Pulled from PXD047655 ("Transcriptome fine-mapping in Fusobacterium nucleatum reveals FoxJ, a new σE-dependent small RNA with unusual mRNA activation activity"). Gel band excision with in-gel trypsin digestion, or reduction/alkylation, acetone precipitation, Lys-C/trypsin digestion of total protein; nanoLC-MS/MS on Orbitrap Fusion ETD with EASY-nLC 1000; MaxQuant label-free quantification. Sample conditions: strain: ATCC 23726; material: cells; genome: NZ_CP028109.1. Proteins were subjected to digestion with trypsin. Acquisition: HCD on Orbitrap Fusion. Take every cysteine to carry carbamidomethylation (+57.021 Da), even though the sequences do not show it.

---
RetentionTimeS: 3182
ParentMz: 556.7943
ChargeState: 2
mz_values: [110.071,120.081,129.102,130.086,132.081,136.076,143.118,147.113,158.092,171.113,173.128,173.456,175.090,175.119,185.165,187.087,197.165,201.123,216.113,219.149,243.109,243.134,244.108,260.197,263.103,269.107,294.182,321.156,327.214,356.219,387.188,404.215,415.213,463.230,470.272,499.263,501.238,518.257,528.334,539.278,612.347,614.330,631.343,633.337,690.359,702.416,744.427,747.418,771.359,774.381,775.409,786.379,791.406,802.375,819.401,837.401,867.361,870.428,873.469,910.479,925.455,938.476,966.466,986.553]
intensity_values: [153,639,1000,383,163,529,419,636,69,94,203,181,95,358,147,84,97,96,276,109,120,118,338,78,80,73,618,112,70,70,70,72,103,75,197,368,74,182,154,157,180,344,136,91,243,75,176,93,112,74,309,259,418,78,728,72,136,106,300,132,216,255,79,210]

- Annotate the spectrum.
  175.119 -> y1; 614.330 -> y4; 786.379 -> y6; 171.113 -> b2; 327.214 -> b3; 499.263 -> b5; 612.347 -> b6; 775.409 -> b7; 938.476 -> b8; 158.092 -> y1-NH3; 321.156 -> y2-NH3; 925.455 -> y7-NH3; 463.230 -> y7-NH3²⁺; 143.118 -> a2; 747.418 -> a7; 910.479 -> a8; 136.076 -> imm. Y

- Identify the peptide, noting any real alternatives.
  GIRGDLYYR, probability 99%

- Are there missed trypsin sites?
  The enzyme failed to cut after R3, giving a count of 1.

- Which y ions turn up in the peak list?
  y1, y4 and y6.